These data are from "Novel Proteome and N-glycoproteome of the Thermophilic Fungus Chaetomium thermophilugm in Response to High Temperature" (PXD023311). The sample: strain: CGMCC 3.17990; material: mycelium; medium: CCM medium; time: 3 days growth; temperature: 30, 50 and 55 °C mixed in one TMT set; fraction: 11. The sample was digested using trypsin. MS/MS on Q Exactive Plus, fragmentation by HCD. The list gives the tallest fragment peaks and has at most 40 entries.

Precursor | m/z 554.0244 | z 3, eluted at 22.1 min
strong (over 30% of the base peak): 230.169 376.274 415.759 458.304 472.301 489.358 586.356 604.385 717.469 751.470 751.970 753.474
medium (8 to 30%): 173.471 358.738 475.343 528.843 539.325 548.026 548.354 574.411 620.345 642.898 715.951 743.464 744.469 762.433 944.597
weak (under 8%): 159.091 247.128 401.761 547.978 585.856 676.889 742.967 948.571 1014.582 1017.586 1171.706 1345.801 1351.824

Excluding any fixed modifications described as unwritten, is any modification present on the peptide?
Yes. Mods: a TMT 6/10/11-plex tag on the N-terminus, a TMT 6/10/11-plex tag on K1 and a TMT 6/10/11-plex tag on K8.

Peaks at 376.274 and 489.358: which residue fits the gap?
Measured gap 113.084 versus residue mass 113.084: a match to leucine or isoleucine (L/I).

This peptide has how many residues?
8 residues.

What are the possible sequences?
1. [TMT6plex]-K[TMT6plex]ENILDLK[TMT6plex]: confident

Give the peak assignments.
intact tag	230.169
b2^2+	358.738
y1	376.274
b3^2+	415.759
b4^2+	472.301
y2	489.358
b5^2+	528.843
p-18^3+	548.026
b6^2+	586.356
y3	604.385
b7^2+	642.898
y4	717.469
y6	944.597
b6	1171.706

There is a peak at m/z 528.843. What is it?
Assignment for m/z 528.843: b5^2+, i.e. the first 5 residues (KENIL), charge 2+.

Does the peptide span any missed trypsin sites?
1, after K1.

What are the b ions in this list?
b2, b3, b4, b5, b6 and b7.